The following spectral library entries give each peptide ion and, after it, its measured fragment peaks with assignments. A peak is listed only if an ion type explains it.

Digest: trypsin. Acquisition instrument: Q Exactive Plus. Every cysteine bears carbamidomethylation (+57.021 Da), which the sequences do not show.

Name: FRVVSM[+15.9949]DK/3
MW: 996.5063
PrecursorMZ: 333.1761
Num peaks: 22
72.081 999 V immonium
74.061 149 y(1)(2+)
84.081 293 K-NH3 immonium
112.087 21 R-NH3 immonium
120.081 500 F immonium
129.102 313 y(1)-H2O
130.087 121 y(1)-NH3
147.113 279 y(1)
235.075 28 internal-SM[+15.9949]
244.129 31 y(2)-H2O
262.139 189 y(2)
287.150 388 b(2)-NH3
304.177 508 b(2)
350.101 27 internal-SM[+15.9949]D
375.250 185 a(3)
403.245 311 b(3)
409.175 38 y(3)
432.208 268 y(4)-CH4SO
474.320 57 a(4)
496.207 274 y(4)
502.312 37 b(4)
531.277 28 y(5)-CH4SO
Est. probability: 0.99

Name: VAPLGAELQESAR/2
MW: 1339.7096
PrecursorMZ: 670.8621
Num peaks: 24
101.071 24 Q immonium
102.055 66 E immonium
129.066 17 internal-GA
143.117 49 a(2)
169.097 24 internal-AP
171.113 60 b(2)
175.118 76 y(1)
183.149 537 internal-PL-CO
211.144 171 internal-PL
240.097 51 internal-QE-H2O
258.108 58 internal-QE
268.165 179 b(3)
333.187 26 y(3)
339.201 81 internal-APLG
462.229 63 y(4)
468.243 50 internal-PLGAE
585.806 145 y(11)(2+)
590.287 118 y(5)
703.372 210 y(6)
832.419 191 y(7)
903.452 152 y(8)
960.473 999 y(9)
1073.560 320 y(10)
1170.613 141 y(11)
Est. probability: 0.99

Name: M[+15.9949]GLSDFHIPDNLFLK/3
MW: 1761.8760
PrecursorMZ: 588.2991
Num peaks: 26
129.103 93 y(1)-H2O
130.086 123 y(1)-NH3
141.066 38 b(2)-CH4SO
147.113 65 y(1)
177.069 45 a(2)
205.064 154 b(2)
251.150 39 internal-HI
254.149 51 b(3)-CH4SO
260.197 49 y(2)
285.135 176 internal-FH
318.147 173 b(3)
327.129 170 internal-PDN
398.218 109 internal-FHI
400.161 49 internal-DFH
407.266 117 y(3)
440.214 138 internal-IPDN
487.195 233 internal-SDFH
520.347 40 y(4)
603.279 388 b(6)-CH4SO
634.392 57 y(5)
649.268 45 b(6)-H2O
667.276 65 b(6)
700.367 36 internal-PDNLFL
740.338 65 b(7)-CH4SO
846.471 999 y(7)
959.559 186 y(8)
Est. probability: 0.99